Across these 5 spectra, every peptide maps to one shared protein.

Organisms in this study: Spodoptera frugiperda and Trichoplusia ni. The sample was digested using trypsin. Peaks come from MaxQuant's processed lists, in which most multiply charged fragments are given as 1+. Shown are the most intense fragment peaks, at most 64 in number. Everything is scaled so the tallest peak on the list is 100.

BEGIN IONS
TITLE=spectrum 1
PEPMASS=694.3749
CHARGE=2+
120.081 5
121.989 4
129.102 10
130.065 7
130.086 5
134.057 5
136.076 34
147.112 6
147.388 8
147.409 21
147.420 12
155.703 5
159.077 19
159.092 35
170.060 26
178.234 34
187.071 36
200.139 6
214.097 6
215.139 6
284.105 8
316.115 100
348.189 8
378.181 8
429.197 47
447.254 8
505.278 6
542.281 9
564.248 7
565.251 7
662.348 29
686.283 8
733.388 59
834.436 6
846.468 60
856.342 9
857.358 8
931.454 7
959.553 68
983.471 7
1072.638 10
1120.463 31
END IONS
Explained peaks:
- y1-18, 129.102
- y1-17, 130.086
- y1, 147.112
- a2, 159.077
- b2, 187.071
- b3, 316.115
- y3, 348.189
- b4, 429.197
- y4, 447.254
- b5, 542.281
- y6, 662.348
- y7, 733.388
- y8, 846.468
- y9, 959.553
- y10, 1072.638
Top hit: DAEIILASQVSNK
Conf.: 99%
Runners-up: nothing close

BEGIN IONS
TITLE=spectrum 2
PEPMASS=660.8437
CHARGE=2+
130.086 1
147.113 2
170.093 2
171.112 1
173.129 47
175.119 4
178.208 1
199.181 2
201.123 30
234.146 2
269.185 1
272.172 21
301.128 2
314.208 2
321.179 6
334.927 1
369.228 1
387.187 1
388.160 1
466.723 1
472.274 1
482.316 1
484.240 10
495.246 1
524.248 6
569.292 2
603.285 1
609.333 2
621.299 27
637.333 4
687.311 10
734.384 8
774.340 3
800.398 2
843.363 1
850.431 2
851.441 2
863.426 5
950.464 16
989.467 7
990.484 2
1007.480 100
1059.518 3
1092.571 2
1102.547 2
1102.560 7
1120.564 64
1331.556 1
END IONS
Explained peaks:
- y1-17, 130.086
- y1, 147.113
- int. IG, 171.112
- a2, 173.129
- b2, 201.123
- y2, 234.146
- int. HY, 301.128
- b3, 314.208
- y3, 321.179
- int. IGSE, 387.187
- int. HYS, 388.160
- y8-18(2+), 466.723
- y4, 484.240
- b6-18, 569.292
- y5-18, 603.285
- y5, 621.299
- y6, 734.384
- y7, 863.426
- y8, 950.464
- y9-18, 989.467
- y9, 1007.480
- y10-18, 1102.547
- y10, 1120.564
Top hit: SLIGSEIHYSSK
Conf.: 99%
Runners-up: nothing close

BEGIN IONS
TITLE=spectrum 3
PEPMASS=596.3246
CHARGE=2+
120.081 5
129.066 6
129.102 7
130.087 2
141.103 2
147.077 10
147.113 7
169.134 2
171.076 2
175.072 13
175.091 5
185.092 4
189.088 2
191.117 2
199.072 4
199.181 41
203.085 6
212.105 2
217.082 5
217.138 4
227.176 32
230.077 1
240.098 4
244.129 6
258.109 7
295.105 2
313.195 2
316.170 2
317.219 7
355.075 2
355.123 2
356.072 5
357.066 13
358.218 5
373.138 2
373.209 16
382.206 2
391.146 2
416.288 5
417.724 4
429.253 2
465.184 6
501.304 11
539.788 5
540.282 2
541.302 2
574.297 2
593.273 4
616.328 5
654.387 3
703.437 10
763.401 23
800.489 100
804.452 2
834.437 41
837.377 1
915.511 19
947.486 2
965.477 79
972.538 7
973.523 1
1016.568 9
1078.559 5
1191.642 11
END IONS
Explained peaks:
- Imm-F, 120.081
- y1-18, 129.102
- y1-17, 130.087
- y1, 147.113
- int. MA-28, 175.091
- a2, 199.181
- int. MA, 203.085
- b2, 227.176
- int. DK, 244.129
- int. LMA, 316.170
- b3, 358.218
- y3, 373.209
- y6(2+), 382.206
- y7(2+), 417.724
- b4, 429.253
- int. MAFD, 465.184
- y4, 501.304
- y9(2+), 539.788
- y5, 616.328
- y6, 763.401
- y7, 834.437
- y8, 965.477
- y9, 1078.559
- precursor, 1191.642
Top hit: LLMAFDKPEK
Conf.: 99%
Runners-up: nothing close

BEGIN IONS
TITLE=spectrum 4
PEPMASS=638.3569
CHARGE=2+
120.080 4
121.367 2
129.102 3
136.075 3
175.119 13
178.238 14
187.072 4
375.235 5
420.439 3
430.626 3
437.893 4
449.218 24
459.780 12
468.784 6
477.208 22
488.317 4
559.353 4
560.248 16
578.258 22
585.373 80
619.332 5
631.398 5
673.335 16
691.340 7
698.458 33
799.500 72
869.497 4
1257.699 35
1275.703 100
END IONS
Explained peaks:
- y1, 175.119
- y3, 375.235
- y8-18(2+), 459.780
- y8(2+), 468.784
- b4, 477.208
- y4, 488.317
- b5-18, 560.248
- b5, 578.258
- y5, 585.373
- b6-18, 673.335
- b6, 691.340
- y6, 698.458
- y7, 799.500
- precursor, 1275.703
Top hit: [-17.0265]-QDLHTLPISLR
Conf.: 99%
Runners-up: nothing close

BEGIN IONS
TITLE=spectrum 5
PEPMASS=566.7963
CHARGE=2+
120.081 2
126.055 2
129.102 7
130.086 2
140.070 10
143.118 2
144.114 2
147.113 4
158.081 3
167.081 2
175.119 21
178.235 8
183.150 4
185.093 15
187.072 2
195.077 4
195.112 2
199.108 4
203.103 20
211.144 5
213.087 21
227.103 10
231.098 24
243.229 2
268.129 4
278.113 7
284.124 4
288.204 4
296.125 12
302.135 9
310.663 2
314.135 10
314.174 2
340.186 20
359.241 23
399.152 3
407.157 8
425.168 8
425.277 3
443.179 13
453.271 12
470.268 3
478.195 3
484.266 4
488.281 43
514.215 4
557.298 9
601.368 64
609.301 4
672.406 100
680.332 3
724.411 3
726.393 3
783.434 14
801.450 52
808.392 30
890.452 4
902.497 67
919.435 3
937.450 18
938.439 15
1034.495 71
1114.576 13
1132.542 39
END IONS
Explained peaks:
- y1, 175.119
- a2, 203.103
- b2-18, 213.087
- b2, 231.098
- int. TEA-18, 284.124
- y2, 288.204
- int. TEA, 302.135
- b3-18, 314.135
- int. EAL, 314.174
- y3, 359.241
- b4-18, 443.179
- y4-18, 470.268
- y4, 488.281
- b5-18, 514.215
- y5, 601.368
- y6, 672.406
- y7-18, 783.434
- y7, 801.450
- y8, 902.497
Top hit: ETTEALEALR
Conf.: 99%
Runners-up: nothing close

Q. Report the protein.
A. Nesprin-1-like isoform X1 (LOC113497210, A0A7E5VVT2, Trichoplusia ni).